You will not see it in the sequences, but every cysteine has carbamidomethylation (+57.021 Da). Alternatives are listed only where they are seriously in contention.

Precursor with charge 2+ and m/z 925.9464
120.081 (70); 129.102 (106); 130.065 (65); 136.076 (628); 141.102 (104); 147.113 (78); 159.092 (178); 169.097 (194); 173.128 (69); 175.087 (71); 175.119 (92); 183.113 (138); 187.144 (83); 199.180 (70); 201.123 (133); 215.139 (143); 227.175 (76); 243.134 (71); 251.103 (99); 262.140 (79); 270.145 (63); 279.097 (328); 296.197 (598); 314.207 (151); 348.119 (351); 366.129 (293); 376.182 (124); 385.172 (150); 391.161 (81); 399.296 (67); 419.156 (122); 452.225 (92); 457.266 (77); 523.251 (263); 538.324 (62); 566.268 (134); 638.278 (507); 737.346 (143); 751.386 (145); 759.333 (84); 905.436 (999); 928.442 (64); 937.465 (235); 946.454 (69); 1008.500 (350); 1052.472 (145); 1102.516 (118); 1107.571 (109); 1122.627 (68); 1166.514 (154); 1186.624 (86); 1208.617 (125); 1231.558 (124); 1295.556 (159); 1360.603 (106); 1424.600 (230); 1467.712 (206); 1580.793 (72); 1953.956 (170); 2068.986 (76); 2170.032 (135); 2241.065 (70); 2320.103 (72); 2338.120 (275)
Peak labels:
y(1) +K 147.11
y(2) +D 262.14
y(3) +N 376.18
y(4) +F 523.25
y(5) +D 638.28
y(6) +V 737.35
y(8) +PA 905.44
y(9) +M[+15.9949] 1052.47
y(10) +N 1166.51
y(11) +E 1295.56
y(12) +E 1424.60
b(2) +VT 201.12
b(3) +L 314.21
b(8) 946.45
y(1)-H2O 129.10
y(10)-CH4SO 1102.52
y(11)-CH4SO 1231.56
y(12)-CH4SO 1360.60
b(2)-H2O 183.11
b(3)-H2O 296.20
b(5)-H2O 538.32
b(8)-H2O 928.44
a(2) 173.13
internal TLLE 457.27
F immonium 120.08
First choice: VTLLEENM[+15.9949]PAVDFNDK
Confidence: very strong, 99%
Chemical formula: C80H127N19O29S
Mass error: +0.8 ppm
Intensity explained: 45%
Bond coverage: 13 of 15
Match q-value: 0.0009
Residues the ladder does not order: V1-T2, P9-A10

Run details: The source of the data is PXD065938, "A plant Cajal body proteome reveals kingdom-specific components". Sample: Nicotiana benthamiana. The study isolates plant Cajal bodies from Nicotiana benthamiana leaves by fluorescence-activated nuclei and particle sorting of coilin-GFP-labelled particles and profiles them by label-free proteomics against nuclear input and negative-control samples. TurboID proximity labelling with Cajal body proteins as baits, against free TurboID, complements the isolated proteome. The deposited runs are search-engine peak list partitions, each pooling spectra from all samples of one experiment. Sample conditions: material: leaf; extract: streptavidin-enriched biotinylated proteins; treatment: biotin labelling; method: Q Exactive HF, top7; pooled peak list. Cleaved with trypsin. Fragment peaks have been charge-reduced to 1+ wherever their charge could be determined.